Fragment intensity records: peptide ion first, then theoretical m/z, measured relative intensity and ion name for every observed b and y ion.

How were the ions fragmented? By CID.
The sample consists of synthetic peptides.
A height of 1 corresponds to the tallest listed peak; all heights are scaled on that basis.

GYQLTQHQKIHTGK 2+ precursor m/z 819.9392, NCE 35
mz:305.182 int:0.128 y3+
mz:349.151 int:0.093 b3+
mz:406.243 int:0.048 y7++
mz:442.241 int:0.225 y4+
mz:462.235 int:0.054 b4+
mz:474.772 int:0.012 y8++
mz:478.733 int:0.005 b8++
mz:542.780 int:0.001 b9++
mz:555.325 int:0.138 y5+
mz:563.282 int:0.049 b5+
mz:589.325 int:0.052 y10++
mz:599.322 int:0.030 b10++
mz:645.867 int:0.074 y11++
mz:667.852 int:0.177 b11++
mz:683.420 int:0.188 y6+
mz:691.341 int:0.065 b6+
mz:709.897 int:0.248 y12++
mz:718.376 int:0.237 b12++
mz:746.886 int:0.326 b13++
mz:791.428 int:0.040 y13++
mz:811.478 int:1.000 y7+
mz:828.400 int:0.094 b7+
mz:948.537 int:0.310 y8+
mz:956.458 int:0.202 b8+
mz:1076.596 int:0.080 y9+
mz:1084.553 int:0.227 b9+
mz:1177.644 int:0.201 y10+
mz:1197.637 int:0.284 b10+
mz:1290.728 int:0.075 y11+
mz:1334.696 int:0.250 b11+
mz:1418.786 int:0.009 y12+
mz:1435.744 int:0.013 b12+
mz:1492.766 int:0.002 b13+

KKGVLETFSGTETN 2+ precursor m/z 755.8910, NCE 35
mz:234.108 int:0.092 y2+
mz:257.197 int:0.074 b2+
mz:314.219 int:0.032 b3+
mz:363.151 int:0.026 y3+
mz:413.287 int:0.143 b4+
mz:452.269 int:0.014 b8++
mz:464.199 int:0.031 y4+
mz:521.220 int:0.059 y5+
mz:524.295 int:0.034 b10++
mz:526.371 int:0.277 b5+
mz:574.819 int:0.107 b11++
mz:608.252 int:0.258 y6+
mz:639.340 int:0.449 b12++
mz:655.414 int:0.540 b6+
mz:689.864 int:1.000 b13++
mz:691.844 int:0.042 y13++
mz:756.461 int:0.029 b7+
mz:856.368 int:0.227 y8+
mz:903.530 int:0.479 b8+
mz:985.411 int:0.114 y9+
mz:990.562 int:0.313 b9+
mz:1047.583 int:0.150 b10+
mz:1098.495 int:0.107 y10+
mz:1148.631 int:0.261 b11+
mz:1197.563 int:0.009 y11+
mz:1254.585 int:0.085 y12+
mz:1277.674 int:0.433 b12+
mz:1378.721 int:0.044 b13+
mz:1382.680 int:0.077 y13+

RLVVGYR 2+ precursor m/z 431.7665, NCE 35
mz:175.119 int:0.587 y1+
mz:234.668 int:0.003 b4++
mz:263.179 int:0.003 b5++
mz:270.192 int:0.062 b2+
mz:297.174 int:0.004 y5++
mz:338.182 int:0.035 y2+
mz:369.261 int:0.256 b3+
mz:395.204 int:0.145 y3+
mz:468.329 int:0.472 b4+
mz:494.272 int:0.271 y4+
mz:525.351 int:0.607 b5+
mz:593.341 int:0.675 y5+
mz:688.414 int:1.000 b6+
mz:706.425 int:0.997 y6+

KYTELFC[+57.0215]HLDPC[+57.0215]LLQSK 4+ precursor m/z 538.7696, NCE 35
mz:181.605 int:0.002 y3++
mz:197.110 int:0.004 b3++
mz:234.145 int:0.044 y2+
mz:238.147 int:0.049 y4++
mz:292.166 int:0.001 b2+
mz:294.689 int:0.038 y5++
mz:318.174 int:0.005 b5++
mz:360.504 int:0.006 b8+++
mz:362.203 int:0.157 y3+
mz:391.708 int:0.018 b6++
mz:393.213 int:0.010 b3+
mz:404.213 int:0.013 y10+++
mz:423.231 int:0.365 y7++
mz:436.541 int:0.025 b10+++
mz:457.557 int:0.026 y11+++
mz:468.892 int:0.050 b11+++
mz:471.723 int:0.017 b7++
mz:475.287 int:0.880 y4+
mz:506.579 int:0.067 y12+++
mz:522.236 int:0.196 b12+++
mz:522.256 int:0.196 b4+
mz:544.274 int:0.005 y13+++
mz:587.288 int:0.011 y14+++
mz:588.372 int:0.491 y5+
mz:596.795 int:0.012 b9++
mz:620.971 int:0.020 y15+++
mz:635.340 int:0.041 b5+
mz:654.308 int:0.747 b10++
mz:669.322 int:0.081 b16+++
mz:675.325 int:0.021 y16+++
mz:685.831 int:0.059 y11++
mz:702.834 int:0.152 b11++
mz:748.402 int:0.013 y6+
mz:759.366 int:0.062 y12++
mz:782.850 int:1.000 b12++
mz:815.908 int:0.007 y13++
mz:839.392 int:0.438 b13++
mz:845.455 int:0.009 y7+
mz:880.429 int:0.007 y14++
mz:959.963 int:0.001 b15++
mz:960.482 int:0.001 y8+
mz:1003.479 int:0.001 b16++
mz:1079.498 int:0.001 b8+
mz:1307.609 int:0.008 b10+

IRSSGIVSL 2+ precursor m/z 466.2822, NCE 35
mz:132.102 int:0.009 y1+
mz:219.134 int:0.539 y2+
mz:251.143 int:0.001 b5++
mz:270.192 int:0.018 b2+
mz:307.685 int:0.002 b6++
mz:318.202 int:0.151 y3+
mz:357.219 int:0.080 b7++
mz:357.224 int:0.080 b3+
mz:400.735 int:0.490 b8++
mz:409.740 int:0.008 y8++
mz:431.286 int:0.004 y4+
mz:444.257 int:0.014 b4+
mz:488.308 int:0.005 y5+
mz:501.278 int:0.008 b5+
mz:575.340 int:0.003 y6+
mz:614.362 int:0.351 b6+
mz:662.372 int:0.017 y7+
mz:713.430 int:1.000 b7+
mz:800.462 int:0.217 b8+
mz:818.473 int:0.007 y8+

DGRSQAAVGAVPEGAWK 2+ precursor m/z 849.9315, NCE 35
mz:329.157 int:0.010 b3+
mz:333.192 int:0.073 y2+
mz:393.199 int:0.001 b8++
mz:404.229 int:0.015 y3+
mz:416.189 int:0.004 b4+
mz:429.229 int:0.002 y8++
mz:457.228 int:0.011 b10++
mz:457.740 int:0.011 y9++
mz:461.251 int:0.162 y4+
mz:506.762 int:0.006 b11++
mz:507.274 int:0.006 y10++
mz:542.793 int:0.005 y11++
mz:544.247 int:0.020 b5+
mz:555.289 int:0.003 b12++
mz:578.311 int:0.005 y12++
mz:590.293 int:0.019 y5+
mz:615.284 int:0.031 b6+
mz:642.341 int:0.005 y13++
mz:648.321 int:0.008 b14++
mz:683.839 int:0.021 b15++
mz:686.322 int:0.077 b7+
mz:687.346 int:0.913 y6+
mz:763.907 int:0.018 y15++
mz:776.879 int:0.055 b16++
mz:785.390 int:0.183 b8+
mz:786.414 int:0.245 y7+
mz:792.418 int:0.881 y16++
mz:842.411 int:0.081 b9+
mz:857.452 int:0.011 y8+
mz:913.449 int:0.159 b10+
mz:914.473 int:0.256 y9+
mz:1012.517 int:1.000 b11+
mz:1013.541 int:0.605 y10+
mz:1084.579 int:0.034 y11+
mz:1109.570 int:0.010 b12+
mz:1155.616 int:0.035 y12+
mz:1238.612 int:0.146 b13+
mz:1283.674 int:0.006 y13+
mz:1295.634 int:0.025 b14+
mz:1366.671 int:0.168 b15+
mz:1370.706 int:0.025 y14+
mz:1526.807 int:0.003 y15+
mz:1552.750 int:0.059 b16+

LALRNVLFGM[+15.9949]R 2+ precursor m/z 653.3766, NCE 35
mz:185.128 int:0.016 b2+
mz:298.213 int:0.221 b3+
mz:320.168 int:0.014 y5++
mz:322.154 int:0.040 y2+
mz:334.216 int:0.052 b6++
mz:379.176 int:0.150 y3+
mz:390.758 int:0.039 b7++
mz:426.723 int:0.050 y7++
mz:454.314 int:0.407 b4+
mz:464.292 int:0.214 b8++
mz:492.803 int:0.099 b9++
mz:504.774 int:0.082 y8++
mz:526.244 int:0.357 y4+
mz:561.316 int:0.233 y9++
mz:568.357 int:0.400 b5+
mz:639.328 int:0.911 y5+
mz:667.425 int:0.250 b6+
mz:738.397 int:0.259 y6+
mz:780.509 int:1.000 b7+
mz:852.440 int:0.640 y7+
mz:927.577 int:0.962 b8+
mz:984.599 int:0.281 b9+
mz:1008.541 int:0.031 y8+
mz:1121.625 int:0.008 y9+
mz:1131.634 int:0.454 b10+
mz:1192.662 int:0.010 y10+

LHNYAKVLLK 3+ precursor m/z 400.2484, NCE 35
mz:126.079 int:0.001 b2++
mz:147.113 int:0.080 y1+
mz:183.100 int:0.005 b3++
mz:187.144 int:0.003 y3++
mz:236.678 int:0.025 y4++
mz:251.150 int:0.249 b2+
mz:260.197 int:0.044 y2+
mz:300.150 int:0.007 b5++
mz:300.726 int:0.028 y5++
mz:336.244 int:0.013 y6++
mz:364.198 int:0.026 b6++
mz:365.193 int:0.026 b3+
mz:373.281 int:0.113 y3+
mz:413.732 int:0.065 b7++
mz:417.776 int:0.034 y7++
mz:470.274 int:0.161 b8++
mz:472.349 int:0.158 y4+
mz:474.797 int:0.359 y8++
mz:526.816 int:0.257 b9++
mz:528.257 int:0.069 b4+
mz:543.327 int:1.000 y9++
mz:599.294 int:0.168 b5+
mz:600.444 int:0.117 y5+
mz:671.481 int:0.043 y6+
mz:727.389 int:0.040 b6+
mz:826.457 int:0.022 b7+
mz:834.545 int:0.011 y7+
mz:939.541 int:0.020 b8+
mz:948.588 int:0.008 y8+